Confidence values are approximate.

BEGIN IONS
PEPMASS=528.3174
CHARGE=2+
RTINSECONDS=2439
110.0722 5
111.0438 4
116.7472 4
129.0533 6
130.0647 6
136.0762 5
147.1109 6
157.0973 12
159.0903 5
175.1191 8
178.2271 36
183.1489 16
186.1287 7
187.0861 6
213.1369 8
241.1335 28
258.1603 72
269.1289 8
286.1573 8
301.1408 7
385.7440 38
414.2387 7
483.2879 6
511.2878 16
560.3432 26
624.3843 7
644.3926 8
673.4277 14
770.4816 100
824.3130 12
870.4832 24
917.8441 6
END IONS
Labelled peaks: 147.1109: y_1 +K | 560.3432: y_5 | 673.4277: y_6 +I | 770.4816: y_7 +P | 385.7440: y_7++ | 286.1573: b_2 +WV | 258.1603: a_2 | 414.2387: internal ITQA | 511.2878: internal PITQA | 159.0903: W immonium
Proposed peptide: WVPITQALK (98%)
Error: +2.6 ppm | Explained intensity: 56% | Backbone bonds with an ion: 4 of 8 | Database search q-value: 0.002 | From protein: Uncharacterized protein (I4F81_010823, A0ACC3CDT1) | Protein positions: 207-215 | Cleavage: one end was not made by the enzyme

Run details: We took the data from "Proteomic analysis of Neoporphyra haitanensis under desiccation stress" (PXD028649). The sample originates from Pyropia haitanensis. The study asks how the intertidal red alga Neoporphyra haitanensis responds at the protein level to desiccation and rehydration cycling. Thalli were air-dried to set relative water contents and then rehydrated. These runs compare fully hydrated thalli with thalli dried to 5% relative water content, using label-free proteomics. The sample: material: thalli; treatment: hydrated (control). The peptides result from digestion with trypsin. The mass spectrometer used was Orbitrap Fusion Lumos, with HCD as the fragmentation method.